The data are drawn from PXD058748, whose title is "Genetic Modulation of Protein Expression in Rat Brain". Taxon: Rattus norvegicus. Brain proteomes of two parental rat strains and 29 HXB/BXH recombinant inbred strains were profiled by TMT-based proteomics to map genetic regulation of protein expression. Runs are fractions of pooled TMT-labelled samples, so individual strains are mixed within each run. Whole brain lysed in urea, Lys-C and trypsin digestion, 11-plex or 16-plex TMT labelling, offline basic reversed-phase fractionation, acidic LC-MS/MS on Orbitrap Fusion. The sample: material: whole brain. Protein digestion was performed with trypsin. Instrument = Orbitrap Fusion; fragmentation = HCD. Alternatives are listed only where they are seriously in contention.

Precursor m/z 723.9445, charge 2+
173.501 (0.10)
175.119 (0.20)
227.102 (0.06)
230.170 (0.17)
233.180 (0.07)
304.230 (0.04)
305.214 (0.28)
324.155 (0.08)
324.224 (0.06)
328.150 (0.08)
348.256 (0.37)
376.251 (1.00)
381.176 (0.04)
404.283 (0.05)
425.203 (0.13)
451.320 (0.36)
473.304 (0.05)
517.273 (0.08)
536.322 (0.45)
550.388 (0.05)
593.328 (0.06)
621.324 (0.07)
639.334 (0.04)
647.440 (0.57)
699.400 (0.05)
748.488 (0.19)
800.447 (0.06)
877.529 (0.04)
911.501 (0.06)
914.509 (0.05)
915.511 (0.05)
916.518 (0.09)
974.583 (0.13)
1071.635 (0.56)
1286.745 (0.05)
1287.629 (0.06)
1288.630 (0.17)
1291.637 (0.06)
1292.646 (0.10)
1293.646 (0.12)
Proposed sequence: [TMTpro]-APPETPVK[TMTpro] (firm)
Mods: a TMTpro tag on the N-terminus and a TMTpro tag on K8; Molecular formula: C54[13C]14H113N11[15N]4O18; Theoretical neutral mass: 1445.8739 Da; Precursor mass error: +0.4 ppm; Cleavages seen: 7 of 7; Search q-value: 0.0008; From protein: RNA-binding protein 45 (Rbm45, Q8CFD1); Residues: 384-391; Precursor neutral mass: 1445.874 Da; Order taken from the database: none
Fragment assignments: internal PE = 227.10; intact tag = 305.21; internal PPE = 324.16; internal PET = 328.15; a1 = 348.26; b1 = 376.25; internal PPET = 425.20; y1 = 451.32; b2 = 473.30; y7++ = 536.32; y2 = 550.39; internal PPETPV = 621.32; y3 = 647.44; b4 = 699.40; y4 = 748.49; b5 = 800.45; y5 = 877.53; y6 = 974.58; y7 = 1071.64